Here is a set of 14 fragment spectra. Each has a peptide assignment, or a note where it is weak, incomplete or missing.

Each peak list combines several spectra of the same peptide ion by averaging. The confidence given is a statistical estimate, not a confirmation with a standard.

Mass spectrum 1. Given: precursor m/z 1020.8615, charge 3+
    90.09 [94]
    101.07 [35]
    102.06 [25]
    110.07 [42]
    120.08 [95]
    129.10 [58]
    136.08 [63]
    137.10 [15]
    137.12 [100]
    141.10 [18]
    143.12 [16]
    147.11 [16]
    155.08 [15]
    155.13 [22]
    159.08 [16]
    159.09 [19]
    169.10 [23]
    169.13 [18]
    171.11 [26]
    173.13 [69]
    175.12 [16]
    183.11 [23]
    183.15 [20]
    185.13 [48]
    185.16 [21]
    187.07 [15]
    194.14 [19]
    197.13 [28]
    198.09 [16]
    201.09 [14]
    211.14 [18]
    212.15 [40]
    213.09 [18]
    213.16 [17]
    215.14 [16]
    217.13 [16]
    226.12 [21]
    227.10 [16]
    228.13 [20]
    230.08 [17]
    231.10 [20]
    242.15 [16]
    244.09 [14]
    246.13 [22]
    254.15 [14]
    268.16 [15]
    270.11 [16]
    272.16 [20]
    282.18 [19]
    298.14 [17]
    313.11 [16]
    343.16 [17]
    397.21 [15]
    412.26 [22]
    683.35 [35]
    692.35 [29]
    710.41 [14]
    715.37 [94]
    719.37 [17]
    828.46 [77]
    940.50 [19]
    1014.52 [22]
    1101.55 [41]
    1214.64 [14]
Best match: KFNQLATEIDNTVVLC[Carbamidomethyl]ISADLPFAQSR[Label:13C(6)15N(4)] (high)
Ion assignments: 185.13 (y1), 272.16 (y2), 715.37 (y6), 828.46 (y7), 1014.52 (y9), 1101.55 (y10), 1214.64 (y11), 254.15 (y2-H2O), 343.16 (int(IDN)), 397.21 (int(ADLP)), 101.07 (Q immonium), 102.06 (E immonium), 120.08 (F immonium)

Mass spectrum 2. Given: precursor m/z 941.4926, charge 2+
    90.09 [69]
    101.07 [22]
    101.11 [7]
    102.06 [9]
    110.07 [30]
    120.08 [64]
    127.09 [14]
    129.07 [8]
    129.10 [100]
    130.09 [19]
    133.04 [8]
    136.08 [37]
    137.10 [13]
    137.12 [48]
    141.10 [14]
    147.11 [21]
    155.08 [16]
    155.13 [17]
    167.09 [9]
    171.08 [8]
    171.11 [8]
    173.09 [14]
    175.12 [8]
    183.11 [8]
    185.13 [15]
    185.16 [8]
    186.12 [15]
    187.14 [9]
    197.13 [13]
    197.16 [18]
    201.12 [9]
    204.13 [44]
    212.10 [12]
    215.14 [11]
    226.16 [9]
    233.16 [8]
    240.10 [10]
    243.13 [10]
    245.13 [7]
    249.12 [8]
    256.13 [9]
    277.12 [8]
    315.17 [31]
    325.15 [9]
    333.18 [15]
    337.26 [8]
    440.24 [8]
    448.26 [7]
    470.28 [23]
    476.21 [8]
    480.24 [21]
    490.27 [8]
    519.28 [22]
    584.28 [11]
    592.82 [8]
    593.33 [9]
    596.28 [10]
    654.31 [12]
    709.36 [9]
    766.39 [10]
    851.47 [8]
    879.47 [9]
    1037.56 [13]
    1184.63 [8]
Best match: KLLEQEM[Carbamidomethyl]VNFLFEGK (high)
Ion assignments: 147.11 (y1), 204.13 (y2), 333.18 (y3), 480.24 (y4), 593.33 (y5), 129.10 (y1-H2O), 130.09 (y1-NH3), 186.12 (y2-H2O), 315.17 (y3-H2O), 337.26 (b3-H2O), 101.11 (a1), 101.07 (Q immonium), 102.06 (E immonium), 120.08 (F immonium)

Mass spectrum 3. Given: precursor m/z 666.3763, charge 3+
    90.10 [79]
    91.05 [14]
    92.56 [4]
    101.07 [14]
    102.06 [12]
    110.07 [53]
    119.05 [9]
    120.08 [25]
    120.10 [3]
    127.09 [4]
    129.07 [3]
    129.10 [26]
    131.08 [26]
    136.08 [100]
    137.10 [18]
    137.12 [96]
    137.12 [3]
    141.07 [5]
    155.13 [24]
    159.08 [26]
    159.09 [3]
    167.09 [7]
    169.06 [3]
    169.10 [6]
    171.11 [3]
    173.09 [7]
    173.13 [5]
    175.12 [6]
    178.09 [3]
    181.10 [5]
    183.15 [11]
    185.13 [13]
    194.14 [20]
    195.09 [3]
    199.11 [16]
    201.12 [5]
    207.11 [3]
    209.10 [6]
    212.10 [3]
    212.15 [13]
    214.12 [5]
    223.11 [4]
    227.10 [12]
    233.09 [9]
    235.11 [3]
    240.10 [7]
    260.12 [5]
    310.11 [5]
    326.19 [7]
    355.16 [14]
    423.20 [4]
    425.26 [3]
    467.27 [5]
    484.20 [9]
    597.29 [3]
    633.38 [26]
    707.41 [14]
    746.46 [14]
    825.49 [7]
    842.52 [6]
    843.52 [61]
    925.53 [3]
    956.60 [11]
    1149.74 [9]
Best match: SATPEQELGKLPLGSR[Label:13C(6)15N(4)]PAK[Label:13C(6)15N(2)] (high)
Ion assignments: 155.13 (y1), 633.38 (y6), 746.46 (y7), 843.52 (y8), 956.60 (y9), 159.08 (b2), 260.12 (b3), 137.12 (y1-H2O), 141.07 (b2-H2O), 131.08 (a2), 355.16 (int(PEQ)), 484.20 (int(PEQE)), 597.29 (int(PEQEL)), 101.07 (Q immonium), 102.06 (E immonium)

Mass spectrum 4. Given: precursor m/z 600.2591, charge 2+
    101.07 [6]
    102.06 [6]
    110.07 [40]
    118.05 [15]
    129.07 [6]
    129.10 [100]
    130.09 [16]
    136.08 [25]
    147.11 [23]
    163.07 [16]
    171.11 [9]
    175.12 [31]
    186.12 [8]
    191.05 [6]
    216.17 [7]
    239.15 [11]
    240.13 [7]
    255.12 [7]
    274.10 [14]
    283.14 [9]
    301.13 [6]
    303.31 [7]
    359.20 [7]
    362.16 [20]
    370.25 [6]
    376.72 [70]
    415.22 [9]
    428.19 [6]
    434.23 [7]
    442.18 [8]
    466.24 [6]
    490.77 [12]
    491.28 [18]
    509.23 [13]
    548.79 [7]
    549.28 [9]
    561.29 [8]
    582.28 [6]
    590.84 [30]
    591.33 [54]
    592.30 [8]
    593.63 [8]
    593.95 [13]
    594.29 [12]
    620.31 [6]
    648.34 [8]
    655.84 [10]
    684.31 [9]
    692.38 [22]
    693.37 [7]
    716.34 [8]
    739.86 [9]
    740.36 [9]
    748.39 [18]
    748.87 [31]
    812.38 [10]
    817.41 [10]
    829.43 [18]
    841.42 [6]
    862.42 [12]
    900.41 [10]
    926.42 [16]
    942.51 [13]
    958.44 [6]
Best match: [Carboxymethyl]-SQNGAAM[Oxidation]SFGR (high)
Ion assignments: 175.12 (y1), 466.24 (y4), 684.31 (y6), 812.38 (y8), 926.42 (y9), 274.10 (b2), 549.28 (y5-CH4SO), 620.31 (y6-CH4SO), 862.42 (y9-CH4SO), 118.05 (a1), 101.07 (Q immonium)

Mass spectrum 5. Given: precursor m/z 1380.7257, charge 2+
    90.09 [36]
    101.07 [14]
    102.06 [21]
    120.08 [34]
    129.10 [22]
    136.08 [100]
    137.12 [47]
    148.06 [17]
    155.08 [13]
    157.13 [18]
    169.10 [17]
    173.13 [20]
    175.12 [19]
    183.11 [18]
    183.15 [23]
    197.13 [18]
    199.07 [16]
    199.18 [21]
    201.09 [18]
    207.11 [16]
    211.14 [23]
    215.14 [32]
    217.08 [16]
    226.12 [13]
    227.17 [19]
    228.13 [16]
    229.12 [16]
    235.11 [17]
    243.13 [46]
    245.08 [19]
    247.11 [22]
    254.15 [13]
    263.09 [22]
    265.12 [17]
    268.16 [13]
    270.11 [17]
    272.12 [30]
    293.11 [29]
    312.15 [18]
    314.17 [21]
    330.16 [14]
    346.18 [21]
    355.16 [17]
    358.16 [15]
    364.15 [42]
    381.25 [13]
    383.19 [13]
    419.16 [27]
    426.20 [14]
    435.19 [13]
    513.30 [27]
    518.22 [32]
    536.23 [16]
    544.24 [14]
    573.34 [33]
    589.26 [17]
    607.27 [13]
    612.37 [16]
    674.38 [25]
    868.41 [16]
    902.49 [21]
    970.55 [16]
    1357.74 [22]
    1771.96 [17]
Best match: VGDYTVAIGNPFGLGETVTSGIVSALGR[Label:13C(6)15N(4)] (low)
Ion assignments: 513.30 (y5), 612.37 (y6), 970.55 (y10), 272.12 (b3), 435.19 (b4), 536.23 (b5), 518.22 (b5-H2O), 129.10 (a2), 228.13 (int(GLG)), 312.15 (int(ETV-H2O)), 330.16 (int(ETV)), 102.06 (E immonium), 120.08 (F immonium), 136.08 (Y immonium)

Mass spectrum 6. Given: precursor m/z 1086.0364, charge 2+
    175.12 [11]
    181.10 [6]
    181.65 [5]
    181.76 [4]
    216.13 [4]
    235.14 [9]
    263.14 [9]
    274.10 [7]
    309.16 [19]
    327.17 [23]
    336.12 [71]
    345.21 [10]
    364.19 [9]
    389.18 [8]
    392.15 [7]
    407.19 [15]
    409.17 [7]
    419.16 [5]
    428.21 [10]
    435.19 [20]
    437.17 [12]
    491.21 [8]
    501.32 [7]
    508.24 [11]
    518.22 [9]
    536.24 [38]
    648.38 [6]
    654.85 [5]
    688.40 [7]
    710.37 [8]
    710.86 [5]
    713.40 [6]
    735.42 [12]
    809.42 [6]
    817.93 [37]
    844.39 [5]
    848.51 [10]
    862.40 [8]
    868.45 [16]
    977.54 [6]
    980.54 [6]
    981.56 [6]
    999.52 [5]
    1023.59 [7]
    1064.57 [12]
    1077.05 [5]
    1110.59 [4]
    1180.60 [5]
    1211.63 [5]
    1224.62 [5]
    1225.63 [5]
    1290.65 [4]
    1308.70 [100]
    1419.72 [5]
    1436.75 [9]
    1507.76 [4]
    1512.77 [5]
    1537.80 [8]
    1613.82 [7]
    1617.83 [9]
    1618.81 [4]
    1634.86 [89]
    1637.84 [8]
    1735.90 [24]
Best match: GDYVTPTQ[Deamidated]PFSELSFRPTK (very high)
Ion assignments: 345.21 (y3), 501.32 (y4), 648.38 (y5), 735.42 (y6), 848.51 (y7), 977.54 (y8), 1064.57 (y9), 1211.63 (y10), 1308.70 (y11), 654.85 (y11²⁺), 336.12 (b3), 435.19 (b4), 536.24 (b5), 1419.72 (y12-H2O), 710.37 (y12-H2O²⁺), 710.86 (y12-NH3²⁺), 1617.83 (y14-H2O), 1618.81 (y14-NH3), 809.42 (y14-H2O²⁺), 518.22 (b5-H2O), 407.19 (a4), 508.24 (a5), 235.14 (int(YV-CO)), 263.14 (int(YV)), 364.19 (int(YVT))

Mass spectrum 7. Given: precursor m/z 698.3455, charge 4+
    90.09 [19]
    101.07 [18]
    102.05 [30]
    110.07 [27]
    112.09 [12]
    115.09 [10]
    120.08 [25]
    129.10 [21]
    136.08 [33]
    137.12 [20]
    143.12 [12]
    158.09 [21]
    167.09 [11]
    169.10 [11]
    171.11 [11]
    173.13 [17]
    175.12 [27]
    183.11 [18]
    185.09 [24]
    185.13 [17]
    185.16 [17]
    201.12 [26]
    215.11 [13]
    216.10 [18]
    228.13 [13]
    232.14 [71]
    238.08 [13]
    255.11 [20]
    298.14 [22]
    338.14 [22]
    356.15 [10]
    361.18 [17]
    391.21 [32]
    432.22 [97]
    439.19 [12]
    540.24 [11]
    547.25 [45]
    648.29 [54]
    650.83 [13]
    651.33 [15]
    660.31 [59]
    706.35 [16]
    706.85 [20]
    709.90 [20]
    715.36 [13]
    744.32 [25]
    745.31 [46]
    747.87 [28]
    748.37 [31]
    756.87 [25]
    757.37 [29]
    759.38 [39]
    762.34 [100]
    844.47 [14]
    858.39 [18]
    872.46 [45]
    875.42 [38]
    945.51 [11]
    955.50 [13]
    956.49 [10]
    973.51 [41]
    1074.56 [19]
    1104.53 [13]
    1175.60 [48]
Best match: AYR[Label:13C(6)15N(4)]PGDVLTTMSGQTVEVLNTDAEGR (high)
Ion assignments: 175.12 (y1), 232.14 (y2), 361.18 (y3), 432.22 (y4), 547.25 (y5), 648.29 (y6), 762.34 (y7), 875.42 (y8), 158.09 (y1-NH3), 215.11 (y2-NH3), 744.32 (y7-H2O), 745.31 (y7-NH3), 858.39 (y8-NH3), 101.07 (Q immonium), 102.05 (E immonium), 112.09 (R-NH3 immonium), 136.08 (Y immonium)

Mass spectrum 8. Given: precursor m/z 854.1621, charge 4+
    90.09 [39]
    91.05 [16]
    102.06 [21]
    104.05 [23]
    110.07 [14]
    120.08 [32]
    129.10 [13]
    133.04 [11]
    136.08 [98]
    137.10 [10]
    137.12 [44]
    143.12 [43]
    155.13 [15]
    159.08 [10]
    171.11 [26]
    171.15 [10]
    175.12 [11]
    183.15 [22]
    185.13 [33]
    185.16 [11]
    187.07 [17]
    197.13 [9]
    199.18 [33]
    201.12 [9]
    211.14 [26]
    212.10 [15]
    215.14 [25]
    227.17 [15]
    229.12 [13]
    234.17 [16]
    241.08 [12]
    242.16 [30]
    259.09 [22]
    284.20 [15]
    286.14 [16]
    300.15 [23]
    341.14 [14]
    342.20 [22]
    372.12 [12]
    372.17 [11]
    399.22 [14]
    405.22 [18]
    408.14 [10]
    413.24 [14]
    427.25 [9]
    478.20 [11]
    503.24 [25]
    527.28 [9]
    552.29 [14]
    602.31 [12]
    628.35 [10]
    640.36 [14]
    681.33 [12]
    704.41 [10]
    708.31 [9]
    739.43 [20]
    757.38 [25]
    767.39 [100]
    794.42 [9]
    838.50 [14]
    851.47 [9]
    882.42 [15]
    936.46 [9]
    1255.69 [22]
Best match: ILDAVPAGHDFTPLMTC[Carbamidomethyl]YLTDSLDPNELER[Label:13C(6)15N(4)] (low)
Ion assignments: 185.13 (y1), 427.25 (y3), 767.39 (y6), 882.42 (y7), 227.17 (b2), 342.20 (b3), 413.24 (b4), 199.18 (a2), 286.14 (int(DAV)), 300.15 (int(LDA)), 341.14 (int(PNE)), 372.17 (int(ELE)), 399.22 (int(LDAV)), 478.20 (int(PAGHD)), 102.06 (E immonium), 104.05 (M immonium), 110.07 (H immonium), 120.08 (F immonium), 133.04 (C(cam) immonium), 136.08 (Y immonium)

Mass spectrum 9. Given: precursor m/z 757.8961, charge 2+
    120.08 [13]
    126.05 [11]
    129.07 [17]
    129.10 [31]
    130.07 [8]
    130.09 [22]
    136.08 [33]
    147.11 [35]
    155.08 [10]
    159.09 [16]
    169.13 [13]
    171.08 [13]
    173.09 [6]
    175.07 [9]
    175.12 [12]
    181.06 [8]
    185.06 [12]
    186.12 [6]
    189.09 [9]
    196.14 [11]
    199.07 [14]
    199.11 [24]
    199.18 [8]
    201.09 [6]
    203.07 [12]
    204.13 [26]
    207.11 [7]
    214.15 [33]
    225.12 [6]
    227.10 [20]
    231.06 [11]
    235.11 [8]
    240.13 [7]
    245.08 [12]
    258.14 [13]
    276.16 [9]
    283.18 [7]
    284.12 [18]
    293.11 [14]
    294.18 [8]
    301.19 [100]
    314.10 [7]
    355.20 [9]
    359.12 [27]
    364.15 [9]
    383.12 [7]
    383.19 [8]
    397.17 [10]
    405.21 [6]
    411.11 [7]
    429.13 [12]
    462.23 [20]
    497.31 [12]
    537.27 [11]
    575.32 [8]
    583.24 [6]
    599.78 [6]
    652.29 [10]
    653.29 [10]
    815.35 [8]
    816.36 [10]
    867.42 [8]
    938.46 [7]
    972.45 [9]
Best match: QIN[Deamidated]GADYLAAPVPGK (high)
Ion assignments: 147.11 (y1), 204.13 (y2), 301.19 (y3), 497.31 (y5), 129.10 (y1-H2O), 130.09 (y1-NH3), 186.12 (y2-H2O), 283.18 (y3-H2O), 225.12 (b2-NH3), 397.17 (b4-NH3), 583.24 (b6-NH3), 214.15 (a2), 240.13 (int(AAP)), 294.18 (int(PVP)), 359.12 (int(N[Deamidated]GAD)), 136.08 (Y immonium)

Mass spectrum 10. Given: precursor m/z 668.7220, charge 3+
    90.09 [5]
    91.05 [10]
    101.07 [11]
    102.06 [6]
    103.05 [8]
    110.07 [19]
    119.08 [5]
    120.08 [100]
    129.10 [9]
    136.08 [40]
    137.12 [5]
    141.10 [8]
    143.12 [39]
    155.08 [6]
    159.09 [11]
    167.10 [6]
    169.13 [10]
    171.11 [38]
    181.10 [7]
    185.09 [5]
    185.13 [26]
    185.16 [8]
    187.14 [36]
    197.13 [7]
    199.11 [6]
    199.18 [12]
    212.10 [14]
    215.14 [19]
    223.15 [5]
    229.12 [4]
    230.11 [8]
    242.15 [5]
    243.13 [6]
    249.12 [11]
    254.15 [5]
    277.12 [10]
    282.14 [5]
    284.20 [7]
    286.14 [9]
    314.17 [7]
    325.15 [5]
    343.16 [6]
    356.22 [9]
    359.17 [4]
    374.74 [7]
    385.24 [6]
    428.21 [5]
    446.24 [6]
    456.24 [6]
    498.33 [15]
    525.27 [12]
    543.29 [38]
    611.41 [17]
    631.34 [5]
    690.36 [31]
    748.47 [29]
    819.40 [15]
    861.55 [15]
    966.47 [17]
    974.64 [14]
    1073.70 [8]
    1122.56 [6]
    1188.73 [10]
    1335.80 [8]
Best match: GLAPTTQFDVLIHILSLR[Label:13C(6)15N(4)] (very high)
Ion assignments: 185.13 (y1), 385.24 (y3), 498.33 (y4), 611.41 (y5), 748.47 (y6), 374.74 (y6²⁺), 861.55 (y7), 974.64 (y8), 1073.70 (y9), 1188.73 (y10), 1335.80 (y11), 171.11 (b2), 242.15 (b3), 143.12 (a2), 181.10 (int(PT-H2O)), 199.11 (int(PT)), 212.10 (int(TQ-H2O)), 230.11 (int(TQ)), 428.21 (int(PTTQ)), 101.07 (Q immonium), 110.07 (H immonium), 120.08 (F immonium)

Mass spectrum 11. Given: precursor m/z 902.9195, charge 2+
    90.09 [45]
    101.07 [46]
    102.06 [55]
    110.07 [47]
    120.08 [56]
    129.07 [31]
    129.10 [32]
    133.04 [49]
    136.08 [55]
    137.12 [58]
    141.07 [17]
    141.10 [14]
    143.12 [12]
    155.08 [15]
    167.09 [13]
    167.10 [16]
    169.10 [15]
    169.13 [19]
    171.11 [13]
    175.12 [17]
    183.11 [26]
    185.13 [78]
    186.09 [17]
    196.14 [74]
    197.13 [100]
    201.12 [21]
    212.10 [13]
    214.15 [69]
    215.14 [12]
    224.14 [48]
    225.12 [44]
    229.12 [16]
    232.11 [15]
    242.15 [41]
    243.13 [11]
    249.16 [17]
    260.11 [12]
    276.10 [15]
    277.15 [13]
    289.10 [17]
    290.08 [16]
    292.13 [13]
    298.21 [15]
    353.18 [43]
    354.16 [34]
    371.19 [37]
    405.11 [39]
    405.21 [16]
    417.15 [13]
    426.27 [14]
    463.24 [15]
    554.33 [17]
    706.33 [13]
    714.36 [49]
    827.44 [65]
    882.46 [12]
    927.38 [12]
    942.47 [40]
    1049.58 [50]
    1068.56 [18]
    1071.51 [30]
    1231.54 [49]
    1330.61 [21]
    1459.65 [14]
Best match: QLEVC[Carbamidomethyl]E[Carbamidomethyl]DIC[Carbamidomethyl]QQIR[Carbamidomethyl] (very low); alternatively QLEVC[Carbamidomethyl]ED[Carbamidomethyl]IC[Carbamidomethyl]QQIR[Carbamidomethyl] (very low)
Ion assignments, taking the likeliest candidate: 242.15 (b2), 371.19 (b3), 224.14 (b2-H2O), 225.12 (b2-NH3), 353.18 (b3-H2O), 354.16 (b3-NH3), 101.07 (a1), 214.15 (a2), 102.06 (E immonium), 133.04 (C(cam) immonium)

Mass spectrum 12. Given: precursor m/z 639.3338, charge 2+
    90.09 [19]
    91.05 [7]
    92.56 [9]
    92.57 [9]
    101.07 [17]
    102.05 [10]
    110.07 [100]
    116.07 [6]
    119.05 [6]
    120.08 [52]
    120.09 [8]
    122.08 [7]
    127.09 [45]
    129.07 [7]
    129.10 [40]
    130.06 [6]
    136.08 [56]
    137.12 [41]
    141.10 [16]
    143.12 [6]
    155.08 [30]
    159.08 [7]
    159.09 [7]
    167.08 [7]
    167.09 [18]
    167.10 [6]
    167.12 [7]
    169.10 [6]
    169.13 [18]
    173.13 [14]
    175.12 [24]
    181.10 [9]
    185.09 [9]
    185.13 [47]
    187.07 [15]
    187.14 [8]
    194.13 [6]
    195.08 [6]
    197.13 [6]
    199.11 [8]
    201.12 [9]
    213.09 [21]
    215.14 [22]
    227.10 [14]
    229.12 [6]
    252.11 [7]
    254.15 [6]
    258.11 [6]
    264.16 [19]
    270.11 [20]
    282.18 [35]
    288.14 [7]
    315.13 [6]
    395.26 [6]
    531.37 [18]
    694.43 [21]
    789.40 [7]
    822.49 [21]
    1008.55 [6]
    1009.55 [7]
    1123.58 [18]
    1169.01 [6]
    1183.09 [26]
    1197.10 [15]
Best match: GPDGEQYK[Label:13C(6)15N(2)]LPR[Label:13C(6)15N(4)] (very high)
Ion assignments: 185.13 (y1), 282.18 (y2), 395.26 (y3), 531.37 (y4), 694.43 (y5), 822.49 (y6), 1008.55 (y8), 1123.58 (y9), 155.08 (b2), 270.11 (b3), 167.12 (y1-H2O), 127.09 (a2), 315.13 (int(GEQ)), 101.07 (Q immonium), 102.05 (E immonium), 136.08 (Y immonium), 1009.55 (y8 13C)

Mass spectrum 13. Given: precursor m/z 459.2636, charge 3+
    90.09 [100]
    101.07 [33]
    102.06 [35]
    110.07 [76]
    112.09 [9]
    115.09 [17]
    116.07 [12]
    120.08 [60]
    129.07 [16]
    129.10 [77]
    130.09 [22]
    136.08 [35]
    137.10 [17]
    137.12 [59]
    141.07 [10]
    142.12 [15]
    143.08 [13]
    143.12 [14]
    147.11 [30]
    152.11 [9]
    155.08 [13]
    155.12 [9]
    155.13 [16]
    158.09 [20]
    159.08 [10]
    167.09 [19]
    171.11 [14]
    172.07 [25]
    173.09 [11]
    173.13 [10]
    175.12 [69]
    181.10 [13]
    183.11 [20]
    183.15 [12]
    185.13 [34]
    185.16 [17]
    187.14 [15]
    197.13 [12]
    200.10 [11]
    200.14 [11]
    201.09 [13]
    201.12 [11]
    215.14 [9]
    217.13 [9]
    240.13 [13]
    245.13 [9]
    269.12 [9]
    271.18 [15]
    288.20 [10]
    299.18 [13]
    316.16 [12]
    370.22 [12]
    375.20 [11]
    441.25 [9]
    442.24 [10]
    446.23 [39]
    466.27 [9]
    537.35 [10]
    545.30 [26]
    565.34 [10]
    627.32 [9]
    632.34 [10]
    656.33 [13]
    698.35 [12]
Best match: K[Label:13C(6)15N(2)]TDLVIAGEAAGSK[Label:13C(6)15N(2)] (high)
Ion assignments: 155.13 (y1), 299.18 (y3), 370.22 (y4), 441.25 (y5), 627.32 (y7), 698.35 (y8), 466.27 (b4), 565.34 (b5), 137.12 (y1-H2O), 537.35 (a5), 102.06 (E immonium)

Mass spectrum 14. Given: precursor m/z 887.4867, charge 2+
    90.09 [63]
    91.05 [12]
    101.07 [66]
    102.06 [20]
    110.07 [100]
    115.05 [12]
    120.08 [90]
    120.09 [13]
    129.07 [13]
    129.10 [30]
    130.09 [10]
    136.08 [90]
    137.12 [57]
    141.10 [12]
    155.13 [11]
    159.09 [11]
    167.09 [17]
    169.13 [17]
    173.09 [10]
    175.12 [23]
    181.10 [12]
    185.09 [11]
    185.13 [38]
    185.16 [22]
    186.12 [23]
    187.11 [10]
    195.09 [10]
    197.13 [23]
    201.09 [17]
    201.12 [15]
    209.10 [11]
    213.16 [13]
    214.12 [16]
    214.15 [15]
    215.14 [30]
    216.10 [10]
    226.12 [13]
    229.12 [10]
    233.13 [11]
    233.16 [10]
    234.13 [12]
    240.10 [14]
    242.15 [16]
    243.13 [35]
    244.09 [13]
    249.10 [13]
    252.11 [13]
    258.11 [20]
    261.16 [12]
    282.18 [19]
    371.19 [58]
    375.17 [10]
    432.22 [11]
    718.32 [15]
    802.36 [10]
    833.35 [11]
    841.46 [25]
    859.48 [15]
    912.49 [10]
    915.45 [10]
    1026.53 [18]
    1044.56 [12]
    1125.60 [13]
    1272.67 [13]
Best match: IEQIFVNAPAGWR[Label:13C(6)15N(4)]PR[Label:13C(6)15N(4)] (high)
Ion assignments: 185.13 (y1), 282.18 (y2), 859.48 (y7), 1044.56 (y9), 243.13 (b2), 371.19 (b3), 215.14 (a2), 226.12 (int(PAG)), 432.22 (int(FVNA)), 101.07 (Q immonium), 102.06 (E immonium), 120.08 (F immonium), 159.09 (W immonium)

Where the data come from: organism=Escherichia coli. MS/MS fragmentation: HCD.